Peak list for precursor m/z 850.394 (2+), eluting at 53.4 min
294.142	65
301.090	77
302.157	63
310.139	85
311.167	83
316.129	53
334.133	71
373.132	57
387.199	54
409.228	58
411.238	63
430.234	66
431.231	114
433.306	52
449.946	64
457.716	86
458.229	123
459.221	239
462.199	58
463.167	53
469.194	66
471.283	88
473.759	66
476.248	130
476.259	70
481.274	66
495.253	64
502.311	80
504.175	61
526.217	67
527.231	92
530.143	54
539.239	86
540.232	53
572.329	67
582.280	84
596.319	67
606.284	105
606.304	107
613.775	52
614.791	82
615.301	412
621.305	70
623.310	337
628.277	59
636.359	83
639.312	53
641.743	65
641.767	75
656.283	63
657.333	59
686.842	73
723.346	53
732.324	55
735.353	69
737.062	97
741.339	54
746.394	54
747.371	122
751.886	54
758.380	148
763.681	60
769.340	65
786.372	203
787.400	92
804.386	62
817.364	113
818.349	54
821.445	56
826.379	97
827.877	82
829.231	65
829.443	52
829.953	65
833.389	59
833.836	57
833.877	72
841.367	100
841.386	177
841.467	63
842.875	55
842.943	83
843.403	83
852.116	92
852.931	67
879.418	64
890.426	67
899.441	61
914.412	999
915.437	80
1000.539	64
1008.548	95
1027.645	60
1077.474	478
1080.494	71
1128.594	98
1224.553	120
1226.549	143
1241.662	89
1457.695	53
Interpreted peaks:
  615.301 y5
  817.364 y7
  914.412 y8
  457.716 y8 2+
  1077.474 y9
  539.239 y9 2+
  1224.553 y10
  476.248 b4
  623.310 b5
  786.372 b6
  311.167 b3-H2O
  458.229 b4-H2O
  459.221 b4-NH3
  606.284 b5-NH3
  769.340 b6-NH3
  758.380 a6
  841.386 precursor-H2O 2+
  495.253 internal SLFF
Rank 1: QSLFFYPSDPDEVR, probable, 90%
Mods: none
Chemical formula: C78H110N18O25
Theoretical neutral mass: 1698.7890 Da
Intensity explained: 41%
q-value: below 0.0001
Neutral mass: 1698.773 Da
Order not shown by the fragments: Q1-F4, S8-D9, P10-R14

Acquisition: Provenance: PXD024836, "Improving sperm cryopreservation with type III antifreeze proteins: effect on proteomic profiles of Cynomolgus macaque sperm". Experimental condition: organism: Macaca fascicularis; material: sperm. Proteolysis: trypsin. Instrument of acquisition: timsTOF Pro.